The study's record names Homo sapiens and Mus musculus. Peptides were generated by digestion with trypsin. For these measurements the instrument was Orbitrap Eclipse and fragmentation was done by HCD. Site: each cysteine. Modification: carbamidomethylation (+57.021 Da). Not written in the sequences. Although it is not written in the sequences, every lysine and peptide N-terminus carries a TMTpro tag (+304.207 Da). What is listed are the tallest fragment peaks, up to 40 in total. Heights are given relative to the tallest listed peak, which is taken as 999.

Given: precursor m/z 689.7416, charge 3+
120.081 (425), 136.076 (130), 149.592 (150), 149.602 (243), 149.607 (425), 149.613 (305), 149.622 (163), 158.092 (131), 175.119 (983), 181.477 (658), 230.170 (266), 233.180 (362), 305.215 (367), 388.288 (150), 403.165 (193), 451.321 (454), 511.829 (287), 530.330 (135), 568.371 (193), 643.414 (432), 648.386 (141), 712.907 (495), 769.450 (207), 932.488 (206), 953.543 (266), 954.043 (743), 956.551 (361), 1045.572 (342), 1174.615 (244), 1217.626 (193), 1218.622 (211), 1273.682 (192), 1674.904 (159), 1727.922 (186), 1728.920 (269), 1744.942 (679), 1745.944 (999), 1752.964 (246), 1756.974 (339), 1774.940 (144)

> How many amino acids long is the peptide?
Residue count: 12.

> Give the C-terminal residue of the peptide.
It is arginine (R).

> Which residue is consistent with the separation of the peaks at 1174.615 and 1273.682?
Gap of 99.067 observed, consistent with residue mass 99.068 for valine (V).

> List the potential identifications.
GKVEICELLLER [confident, 99%]

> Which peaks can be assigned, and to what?
175.119	y1
712.907	b7++
643.414	y5
305.215	whole tag
1045.572	y8
511.829	b4++
1174.615	y9
769.450	b8++
932.488	y7
403.165	EIC internal
568.371	b5++
1273.682	y10
648.386	b6++
530.330	y4
158.092	y1-NH3

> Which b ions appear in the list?
b4, b5, b6, b7 and b8.